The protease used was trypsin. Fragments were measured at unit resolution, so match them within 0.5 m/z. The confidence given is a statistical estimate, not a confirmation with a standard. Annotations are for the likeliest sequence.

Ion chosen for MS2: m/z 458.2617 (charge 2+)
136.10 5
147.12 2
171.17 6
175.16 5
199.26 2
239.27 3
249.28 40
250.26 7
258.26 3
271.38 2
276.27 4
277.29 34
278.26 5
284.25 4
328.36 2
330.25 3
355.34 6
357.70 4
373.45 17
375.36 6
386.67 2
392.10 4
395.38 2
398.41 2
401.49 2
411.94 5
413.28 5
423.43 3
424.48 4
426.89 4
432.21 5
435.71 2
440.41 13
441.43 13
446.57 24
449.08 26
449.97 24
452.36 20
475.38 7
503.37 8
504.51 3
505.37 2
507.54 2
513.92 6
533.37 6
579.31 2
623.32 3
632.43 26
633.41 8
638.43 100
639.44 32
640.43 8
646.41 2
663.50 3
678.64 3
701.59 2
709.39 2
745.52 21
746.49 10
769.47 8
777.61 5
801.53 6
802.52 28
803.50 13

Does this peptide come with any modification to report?
No, nothing to report.

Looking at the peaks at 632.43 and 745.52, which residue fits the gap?
Gap: 113.09 | Match: leucine or isoleucine (L/I) | Residue mass: 113.08

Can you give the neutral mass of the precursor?
M = (m/z − 1.00728) × 2 = 914.509 Da.

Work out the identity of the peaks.
ion	m/z
y1	147.12
y2	276.27
y3	375.36
y4	503.37
y5	632.43
y6	745.52
y6++	373.45
y7	802.52
b2	171.17
b3	284.25
b4	413.28
b7	769.47
y2-H2O	258.26
b4-H2O	395.38
b6-NH3	623.32
y4 M+1	504.51
y5 M+1	633.41
y6 M+1	746.49
y7 M+1	803.50

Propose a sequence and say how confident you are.
LGLEQVEK (confidence 0.99)

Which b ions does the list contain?
b2, b3, b4 and b7.

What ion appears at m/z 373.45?
It is y6++ at m/z 373.45: the last 6 residues (LEQVEK), charge 2+.